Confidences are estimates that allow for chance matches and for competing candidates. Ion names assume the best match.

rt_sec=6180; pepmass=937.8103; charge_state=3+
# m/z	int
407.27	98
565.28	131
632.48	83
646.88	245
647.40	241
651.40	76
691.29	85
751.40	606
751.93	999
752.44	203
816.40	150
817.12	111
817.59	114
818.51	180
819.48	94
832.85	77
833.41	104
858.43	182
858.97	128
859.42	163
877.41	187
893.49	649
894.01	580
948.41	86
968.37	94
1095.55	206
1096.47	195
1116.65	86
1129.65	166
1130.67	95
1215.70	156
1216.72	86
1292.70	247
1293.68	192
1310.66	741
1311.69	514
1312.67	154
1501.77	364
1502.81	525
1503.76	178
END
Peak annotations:
691.29 y5
877.41 y7
948.41 y8
1095.55 y9
1501.77 y13
751.40 y13++
833.41 y14++
632.48 b3
818.51 b5
1310.66 b9
858.97 b13++
968.37 b15++
1129.65 b8-H2O
1292.70 b9-H2O
819.48 b5 isotope
1130.67 b8-H2O isotope
1293.68 b9-H2O isotope
1311.69 b9 isotope
Call: [+304.2071]-DVIADLESYPPLVFAGEC[+57.0215]DQLR (90%)
Mods: a TMTpro tag on the N-terminus and carbamidomethylation on C18
Matched intensity: 44%
Bond coverage: 8 of 21
Precursor neutral mass: 2810.409 Da

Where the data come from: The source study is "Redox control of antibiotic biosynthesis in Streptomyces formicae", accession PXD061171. The sample comes from Streptomyces formicae. Conditions of this sample: material: whole-cell biomass; medium: SFM agar; time: 5 days growth. Proteins were cut into peptides with trypsin. Fragmentation by CID; spectra measured on Orbitrap Eclipse. Fragment tolerance: 0.5 m/z.